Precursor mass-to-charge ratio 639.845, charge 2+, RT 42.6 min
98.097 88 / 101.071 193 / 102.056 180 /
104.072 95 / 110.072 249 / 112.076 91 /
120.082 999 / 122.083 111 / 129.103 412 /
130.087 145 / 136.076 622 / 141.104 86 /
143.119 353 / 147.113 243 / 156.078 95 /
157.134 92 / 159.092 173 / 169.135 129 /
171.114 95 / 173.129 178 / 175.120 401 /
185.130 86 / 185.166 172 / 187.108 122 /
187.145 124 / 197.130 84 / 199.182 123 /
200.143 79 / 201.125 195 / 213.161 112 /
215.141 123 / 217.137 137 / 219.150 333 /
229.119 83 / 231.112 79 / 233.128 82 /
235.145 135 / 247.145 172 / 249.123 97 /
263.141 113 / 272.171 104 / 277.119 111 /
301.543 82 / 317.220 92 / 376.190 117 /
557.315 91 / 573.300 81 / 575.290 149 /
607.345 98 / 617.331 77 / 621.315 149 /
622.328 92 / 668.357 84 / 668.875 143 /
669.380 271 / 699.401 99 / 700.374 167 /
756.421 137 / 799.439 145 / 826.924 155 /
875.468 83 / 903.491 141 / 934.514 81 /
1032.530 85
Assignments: 147.113 (y(1) +K) | 699.401 (y(6)) | 756.421 (y(7) +G) | 903.491 (y(8) +F) | 1032.530 (y(9) +E) | 247.145 (b(2) +VF) | 376.190 (b(3) +E) | 129.103 (y(1)-H2O) | 130.087 (y(1)-NH3) | 219.150 (a(2)) | 102.056 (imm(E)) | 120.082 (imm(F))
Candidate peptides:
1. VFEFGGPE(cam)VLK (possible)

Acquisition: Source species: Homo sapiens. Experimental condition: material: kidney biopsy, formalin-fixed paraffin-embedded; clinical group: focal segmental glomerulosclerosis (children). Peptides were produced with trypsin as the protease. Fragment spectra were generated by HCD and measured on Q Exactive HF.